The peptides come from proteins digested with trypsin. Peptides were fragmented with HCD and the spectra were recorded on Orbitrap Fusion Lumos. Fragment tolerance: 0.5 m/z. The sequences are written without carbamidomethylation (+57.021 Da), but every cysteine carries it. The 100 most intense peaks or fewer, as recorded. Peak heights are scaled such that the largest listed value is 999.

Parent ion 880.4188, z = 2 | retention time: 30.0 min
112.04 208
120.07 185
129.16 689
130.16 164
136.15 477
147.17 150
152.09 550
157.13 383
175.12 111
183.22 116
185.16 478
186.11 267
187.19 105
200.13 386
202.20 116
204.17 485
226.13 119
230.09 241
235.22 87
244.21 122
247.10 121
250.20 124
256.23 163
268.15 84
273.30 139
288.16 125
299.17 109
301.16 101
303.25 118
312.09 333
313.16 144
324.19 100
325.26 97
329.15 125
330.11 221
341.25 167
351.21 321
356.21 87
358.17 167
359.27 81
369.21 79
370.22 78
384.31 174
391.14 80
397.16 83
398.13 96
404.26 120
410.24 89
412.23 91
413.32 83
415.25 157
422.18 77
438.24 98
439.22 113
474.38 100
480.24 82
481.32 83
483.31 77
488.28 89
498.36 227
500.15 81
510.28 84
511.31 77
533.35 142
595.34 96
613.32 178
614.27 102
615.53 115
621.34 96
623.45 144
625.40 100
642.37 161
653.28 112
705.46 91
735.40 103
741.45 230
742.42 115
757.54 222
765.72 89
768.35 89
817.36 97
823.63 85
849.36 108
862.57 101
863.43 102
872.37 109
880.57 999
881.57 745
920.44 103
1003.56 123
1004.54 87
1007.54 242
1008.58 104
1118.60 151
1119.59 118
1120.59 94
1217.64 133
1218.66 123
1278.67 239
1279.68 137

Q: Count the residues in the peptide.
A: The peptide is 15 residues long.

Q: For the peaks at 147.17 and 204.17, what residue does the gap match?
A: Difference 57.00, in line with glycine (G) (residue mass 57.02).

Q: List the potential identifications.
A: NDQGKVDFDKDFFGK
Confidence: 99%

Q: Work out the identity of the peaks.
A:
m/z 147.17: y1
m/z 204.17: y2
m/z 351.21: y3
m/z 498.36: y4
m/z 613.32: y5
m/z 741.45: y6
m/z 1003.56: y8
m/z 1118.60: y9
m/z 1217.64: y10
m/z 823.63: y14 2+
m/z 230.09: b2
m/z 358.17: b3
m/z 415.25: b4
m/z 642.37: b6
m/z 129.16: y1-H2O
m/z 481.32: y4-NH3
m/z 595.34: y5-H2O
m/z 397.16: b4-H2O
m/z 398.13: b4-NH3
m/z 625.40: b6-NH3
m/z 202.20: a2
m/z 330.11: a3
m/z 120.07: Imm-F
m/z 742.42: y6 iso1
m/z 1004.54: y8 iso1
m/z 1119.59: y9 iso1
m/z 1218.66: y10 iso1

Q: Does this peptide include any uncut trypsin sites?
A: Number missed: 2, directly after K5 and K10.

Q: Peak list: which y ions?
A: y1, y2, y3, y4, y5, y6, y8, y9, y10 and y14.

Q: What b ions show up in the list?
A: b2, b3, b4 and b6.